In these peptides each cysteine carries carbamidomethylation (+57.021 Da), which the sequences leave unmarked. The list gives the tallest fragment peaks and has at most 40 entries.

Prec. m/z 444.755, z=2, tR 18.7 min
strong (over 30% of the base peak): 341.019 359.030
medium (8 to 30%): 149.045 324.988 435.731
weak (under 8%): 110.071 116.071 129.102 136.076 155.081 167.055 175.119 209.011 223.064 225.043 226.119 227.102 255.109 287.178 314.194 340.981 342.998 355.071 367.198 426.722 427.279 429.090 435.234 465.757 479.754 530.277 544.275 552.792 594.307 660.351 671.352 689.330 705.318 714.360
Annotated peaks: 175.119 y1; 544.275 b6
Rank 1: RGSVSGAVR (good)
Mods: none | Chemical formula: C35H65N15O12 | Share of listed intensity explained: 3% | Bonds covered: 2 of 8 | Order taken from the database: R1-G6, A7-V8

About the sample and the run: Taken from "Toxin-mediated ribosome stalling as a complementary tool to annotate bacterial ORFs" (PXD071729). This sample is of Mycobacterium tuberculosis H37Rv origin. Digestion of the proteins employed trypsin. The instrument used was Orbitrap Eclipse.